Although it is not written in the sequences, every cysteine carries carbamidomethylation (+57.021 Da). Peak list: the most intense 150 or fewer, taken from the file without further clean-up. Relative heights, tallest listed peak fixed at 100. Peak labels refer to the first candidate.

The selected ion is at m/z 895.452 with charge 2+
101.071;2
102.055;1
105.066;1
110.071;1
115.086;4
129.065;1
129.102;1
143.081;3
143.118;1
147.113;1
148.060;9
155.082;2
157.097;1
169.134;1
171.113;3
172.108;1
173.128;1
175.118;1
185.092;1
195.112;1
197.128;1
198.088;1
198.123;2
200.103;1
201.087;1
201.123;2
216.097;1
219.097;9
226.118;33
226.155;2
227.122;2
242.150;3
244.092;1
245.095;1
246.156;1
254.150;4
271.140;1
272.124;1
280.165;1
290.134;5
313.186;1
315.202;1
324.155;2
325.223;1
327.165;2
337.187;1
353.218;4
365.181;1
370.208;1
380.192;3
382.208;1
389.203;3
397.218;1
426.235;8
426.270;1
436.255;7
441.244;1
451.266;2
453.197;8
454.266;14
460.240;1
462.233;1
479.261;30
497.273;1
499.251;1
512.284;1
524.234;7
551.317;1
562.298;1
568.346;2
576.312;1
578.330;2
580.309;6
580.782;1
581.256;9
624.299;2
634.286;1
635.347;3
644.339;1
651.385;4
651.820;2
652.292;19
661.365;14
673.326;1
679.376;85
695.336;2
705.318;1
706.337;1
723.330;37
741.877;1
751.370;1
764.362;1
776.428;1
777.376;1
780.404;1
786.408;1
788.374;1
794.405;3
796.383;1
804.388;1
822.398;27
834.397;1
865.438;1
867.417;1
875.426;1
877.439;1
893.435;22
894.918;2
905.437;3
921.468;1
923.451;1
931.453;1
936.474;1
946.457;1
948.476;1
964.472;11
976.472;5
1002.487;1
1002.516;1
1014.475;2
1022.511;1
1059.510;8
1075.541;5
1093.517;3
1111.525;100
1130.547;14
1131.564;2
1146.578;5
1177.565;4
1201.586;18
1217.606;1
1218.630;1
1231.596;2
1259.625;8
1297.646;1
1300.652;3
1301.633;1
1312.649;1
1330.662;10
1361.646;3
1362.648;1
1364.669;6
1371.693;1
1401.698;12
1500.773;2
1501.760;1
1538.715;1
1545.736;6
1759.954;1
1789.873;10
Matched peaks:
imm(Q): 101.07
imm(E): 102.06
AA-28 internal: 115.09
AG internal: 129.07
GV-28 internal: 129.10
AA internal: 143.08
AV-28 internal: 143.12
y1: 148.06
PG internal: 155.08
GV internal: 157.10
VP-28 internal: 169.13
AV internal: 171.11
a2: 173.13
PP internal: 195.11
VP internal: 197.13
PQ-28 internal: 198.12
AGA internal: 200.10
y2-18: 201.09
b2: 201.12
y2: 219.10
PQ internal: 226.12
PQ internal 13C: 227.12
AAV internal: 242.15
PGV internal: 254.15
AGAA internal: 271.14
y3-18: 272.12
b3-18: 280.17
y3: 290.13
AAVA internal: 313.19
PPE internal: 324.16
TPQ internal: 327.17
PQPG internal: 380.19
QPGV internal: 382.21
y4: 389.20
b4: 426.24
PPEE internal: 453.20
y5: 460.24
PQPGV internal: 479.26
PPEEA internal: 524.23
b6-18: 562.30
PQPGVP internal: 576.31
b6: 580.31
PPEEAG internal: 581.26
a7: 651.39
b7-18: 661.37
b7: 679.38
b8: 776.43
y9: 788.37
b10: 1002.52
y11: 1014.48
y12-18: 1093.52
y12: 1111.53
b13: 1259.63
b14-18: 1312.65
b14: 1330.66
y15: 1364.67
b15: 1401.70
b16: 1500.77
Leading candidate: VTPQPGVPPEEAGAAVAAE - very strong
Calculated monoisotopic mass: 1788.8894 Da
Explained intensity: 58%
Bonds covered: 12 of 18
Order not fixed by the main ion series: V1-T2, P3-Q4, P5-G6, P9-E10, E11-G13

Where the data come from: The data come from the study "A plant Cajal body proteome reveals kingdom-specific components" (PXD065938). Sample from Nicotiana benthamiana. Recorded for this sample: material: leaf nuclear fractions and isolated Cajal bodies; extract: fluorescence-activated sorted nuclei and particles, crosslink reversed; method: label-free, Orbitrap Exploris 480, top20 HCD; pooled peak list. Digestion: trypsin. Multiply charged fragments may be listed at their singly charged m/z, since the data were charge-deconvoluted.